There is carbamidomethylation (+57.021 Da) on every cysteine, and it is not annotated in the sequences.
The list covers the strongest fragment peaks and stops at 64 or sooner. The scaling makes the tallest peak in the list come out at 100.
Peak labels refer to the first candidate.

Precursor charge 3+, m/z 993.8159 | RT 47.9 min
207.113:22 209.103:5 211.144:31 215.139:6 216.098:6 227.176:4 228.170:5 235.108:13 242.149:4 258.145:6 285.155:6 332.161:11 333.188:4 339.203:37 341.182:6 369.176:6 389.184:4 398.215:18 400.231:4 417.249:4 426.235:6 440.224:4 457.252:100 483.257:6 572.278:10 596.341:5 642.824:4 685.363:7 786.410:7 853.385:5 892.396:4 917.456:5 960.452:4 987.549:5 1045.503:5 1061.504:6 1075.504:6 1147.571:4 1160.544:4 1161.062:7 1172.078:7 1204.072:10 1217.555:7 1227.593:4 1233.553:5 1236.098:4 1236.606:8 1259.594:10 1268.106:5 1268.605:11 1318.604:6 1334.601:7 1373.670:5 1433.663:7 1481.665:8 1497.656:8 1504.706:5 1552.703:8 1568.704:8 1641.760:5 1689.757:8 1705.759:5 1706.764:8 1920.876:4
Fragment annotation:
| m/z | ion |
|---|---|
| 400.23 | y3 +PQR |
| 457.25 | y4 +G |
| 572.28 | y5 +D |
| 685.36 | y6 +L |
| 786.41 | y7 +T |
| 1061.50 | y9 +QM[Oxidation] |
| 1233.55 | y11 +GD |
| 1334.60 | y12 +T |
| 1497.66 | y13 +Y |
| 1568.70 | y14 +A |
| 1705.76 | y15 +H |
| 853.39 | y15++ |
| 960.45 | y17++ +TI |
| 1075.50 | y19++ +MV |
| 1204.07 | y22++ +SGI |
| 1268.11 | y23++ +Q |
| 235.11 | b2 +YA |
| 332.16 | b3 +P |
| 440.22 | y4-NH3 |
| 1433.66 | y13-CH4SO |
| 1504.71 | y14-CH4SO |
| 1641.76 | y15-CH4SO |
| 1172.08 | y22-CH4SO++ |
| 1236.10 | y23-CH4SO++ |
| 1259.59 | y23-NH3++ |
| 207.11 | a2 |
| 209.10 | int. HA |
| 211.14 | int. PI |
| 215.14 | int. TI |
| 216.10 | int. QS |
| 242.15 | int. IQ |
| 258.15 | int. SGI |
| 339.20 | int. PIQ |
| 389.18 | int. SGIM |
| 426.24 | int. PIQS |
| 483.26 | int. PIQSG |
| 596.34 | int. PIQSGI |
| 1236.61 | y23-CH4SO++ isotope |
| 1268.61 | y23++ isotope |
| 1706.76 | y15 isotope |
Call: YAPIQSGIMVTIHAYTGDQM[Oxidation]TLDGPQR
Match probability: 95%
Runners-up: YAPIQSGIM[Oxidation]VTIHAYTGDQMTLDGPQR 5%
The peaks do not settle the modification site.
Modified residues: oxidation on M20
Molecular formula: C129H203N35O42S2
Theoretical neutral mass: 2978.4266 Da
Mass error: -0.3 ppm
Share of listed intensity explained: 75%
Bond coverage: 17 of 26
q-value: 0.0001
Source protein: Glyceraldehyde-3-phosphate dehydrogenase (gap, C7GDN3)
Organism: Roseburia intestinalis
Observed mass: 2978.426 Da
Order not shown by the fragments: Y1-A2, S6-I8, M9-V10, T11-I12, G17-D18, Q19-M20, P25-R27

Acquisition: Organism of origin: Roseburia intestinalis L1-82. Sample conditions: strain: L1-82; genome: PRJNA30005; medium: YCFA with 0.5% glucose; time: mid-exponential phase. The proteins were cleaved with trypsin. Setup: Q Exactive, HCD.